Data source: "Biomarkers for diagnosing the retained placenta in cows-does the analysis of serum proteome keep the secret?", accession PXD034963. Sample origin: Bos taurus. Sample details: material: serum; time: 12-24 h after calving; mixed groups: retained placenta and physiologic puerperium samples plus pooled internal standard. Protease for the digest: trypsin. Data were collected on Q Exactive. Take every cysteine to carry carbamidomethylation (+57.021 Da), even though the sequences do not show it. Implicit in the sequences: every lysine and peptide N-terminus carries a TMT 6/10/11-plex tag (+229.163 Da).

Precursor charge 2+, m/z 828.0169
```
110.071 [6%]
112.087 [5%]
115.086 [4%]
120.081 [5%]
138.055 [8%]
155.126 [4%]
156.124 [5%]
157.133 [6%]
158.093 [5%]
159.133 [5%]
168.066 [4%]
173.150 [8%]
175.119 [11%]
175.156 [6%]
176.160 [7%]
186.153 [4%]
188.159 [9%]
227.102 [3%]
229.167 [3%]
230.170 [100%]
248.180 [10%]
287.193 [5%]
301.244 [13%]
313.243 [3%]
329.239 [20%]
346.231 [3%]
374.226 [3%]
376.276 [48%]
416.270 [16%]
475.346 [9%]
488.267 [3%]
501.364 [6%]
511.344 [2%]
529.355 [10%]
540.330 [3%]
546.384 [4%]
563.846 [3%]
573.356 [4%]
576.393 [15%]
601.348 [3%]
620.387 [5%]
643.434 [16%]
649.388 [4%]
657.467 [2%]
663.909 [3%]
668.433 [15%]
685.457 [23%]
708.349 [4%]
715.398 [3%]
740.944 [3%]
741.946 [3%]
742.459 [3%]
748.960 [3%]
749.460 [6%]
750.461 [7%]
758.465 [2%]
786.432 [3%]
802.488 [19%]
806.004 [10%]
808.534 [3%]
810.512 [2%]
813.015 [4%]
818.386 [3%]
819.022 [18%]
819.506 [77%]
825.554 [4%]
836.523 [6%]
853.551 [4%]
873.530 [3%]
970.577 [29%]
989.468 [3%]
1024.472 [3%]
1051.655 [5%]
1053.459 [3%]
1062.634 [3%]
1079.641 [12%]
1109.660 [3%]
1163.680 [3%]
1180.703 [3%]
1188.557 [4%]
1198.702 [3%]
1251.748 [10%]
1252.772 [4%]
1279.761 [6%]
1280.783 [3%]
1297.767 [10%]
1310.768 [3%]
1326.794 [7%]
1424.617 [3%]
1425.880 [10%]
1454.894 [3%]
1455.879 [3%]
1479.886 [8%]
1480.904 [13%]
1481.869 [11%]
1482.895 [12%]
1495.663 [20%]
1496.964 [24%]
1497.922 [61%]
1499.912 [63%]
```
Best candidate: VSIRPAPETVK
Estimated confidence: 99%
Lower-ranked matches: -
PTMs: only the fixed ones
Elemental formula: C69[13C]8H133N17[15N]2O20
Precursor error: +0.6 ppm
Intensity explained: 50%
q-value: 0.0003
Protein match: Complement C3 (C3, Q2UVX4)
Position in protein: 1364-1374
Precursor neutral mass: 1654.019 Da
Labelled peaks:
230.17: intact tag
819.51: precursor-NH3++
376.28: y1
970.58: y7
685.46: b4
329.24: b1
802.49: y5
819.02: precursor-H2O++
416.27: b2
576.39: y3
668.43: b4-NH3
301.24: a1
1079.64: b8
529.36: b3
475.35: y2
1326.79: y10
836.52: b6-NH3
501.36: a3
1279.76: b10
1051.66: a8
620.39: y9++
112.09: imm(R-NH3)
853.55: b6
825.55: a6
563.85: y8++
540.33: b8++
663.91: y10++
1180.70: b9
1109.66: y8-NH3
873.53: y6
511.34: b3-H2O
657.47: a4